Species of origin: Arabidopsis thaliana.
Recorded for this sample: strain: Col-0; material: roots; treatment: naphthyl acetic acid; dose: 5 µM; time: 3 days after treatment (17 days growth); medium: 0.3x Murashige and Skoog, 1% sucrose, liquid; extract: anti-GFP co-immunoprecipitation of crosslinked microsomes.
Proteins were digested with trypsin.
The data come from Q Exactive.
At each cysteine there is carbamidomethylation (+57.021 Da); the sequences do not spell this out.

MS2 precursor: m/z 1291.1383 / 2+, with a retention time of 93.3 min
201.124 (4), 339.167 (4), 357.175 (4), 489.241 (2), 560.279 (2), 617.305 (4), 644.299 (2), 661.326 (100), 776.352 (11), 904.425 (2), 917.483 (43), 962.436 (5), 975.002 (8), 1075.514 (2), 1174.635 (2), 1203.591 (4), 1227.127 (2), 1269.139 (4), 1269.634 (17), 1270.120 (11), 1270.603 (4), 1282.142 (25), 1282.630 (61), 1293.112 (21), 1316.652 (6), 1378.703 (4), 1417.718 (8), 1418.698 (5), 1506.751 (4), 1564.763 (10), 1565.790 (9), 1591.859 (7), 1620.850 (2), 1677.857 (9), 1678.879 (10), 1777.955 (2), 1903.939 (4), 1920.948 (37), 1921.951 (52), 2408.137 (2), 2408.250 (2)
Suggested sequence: EVQFEDRLFTLQIWDTAGQER [confident, 99%]
Modified residues: none; Formula: C115H173N31O37; Calculated monoisotopic mass: 2580.2609 Da; Precursor error: +0.5 ppm; Intensity explained: 80%
Peak identities: 489.241: y4, 560.279: y5, 661.326: y6, 776.352: y7, 962.436: y8, 1075.514: y9, 1203.591: y10, 1316.652: y11, 1417.718: y12, 1564.763: y13, 1677.857: y14, 917.483: y15 2+, 975.002: y16 2+, 357.175: b3, 904.425: b7, 1378.703: b11, 1506.751: b12, 1920.948: b15, 644.299: y6-NH3, 339.167: b3-H2O, 1903.939: b15-NH3, 201.124: a2, 1282.142: prec-H2O 2+, 1282.630: prec-NH3 2+, 1921.951: b15 iso1